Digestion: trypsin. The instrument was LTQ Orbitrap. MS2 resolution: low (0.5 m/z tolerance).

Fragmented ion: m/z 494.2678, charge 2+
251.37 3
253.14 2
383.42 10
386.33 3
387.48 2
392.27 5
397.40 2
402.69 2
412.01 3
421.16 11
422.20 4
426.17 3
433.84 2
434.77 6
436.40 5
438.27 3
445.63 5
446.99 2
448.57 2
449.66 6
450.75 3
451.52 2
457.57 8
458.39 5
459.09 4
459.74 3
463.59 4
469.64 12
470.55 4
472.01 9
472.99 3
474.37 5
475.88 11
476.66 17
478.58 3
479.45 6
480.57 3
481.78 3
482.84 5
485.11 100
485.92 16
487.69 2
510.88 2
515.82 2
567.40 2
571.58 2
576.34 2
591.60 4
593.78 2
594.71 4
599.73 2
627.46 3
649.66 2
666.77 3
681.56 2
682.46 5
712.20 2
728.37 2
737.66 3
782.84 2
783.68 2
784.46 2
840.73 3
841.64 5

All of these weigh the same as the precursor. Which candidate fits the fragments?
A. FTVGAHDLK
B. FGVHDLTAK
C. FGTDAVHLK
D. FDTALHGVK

Answer C: FGTDAVHLK.

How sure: 0.99
Labelled peaks: y7-H2O++ (383.42), y3 (397.40), b4 or y8++ (421.16), b5-H2O (474.37), y4-NH3 (479.45), prec-H2O++ (485.11), y5 (567.40), y6 (682.46), b7 (728.37), b8 (841.64)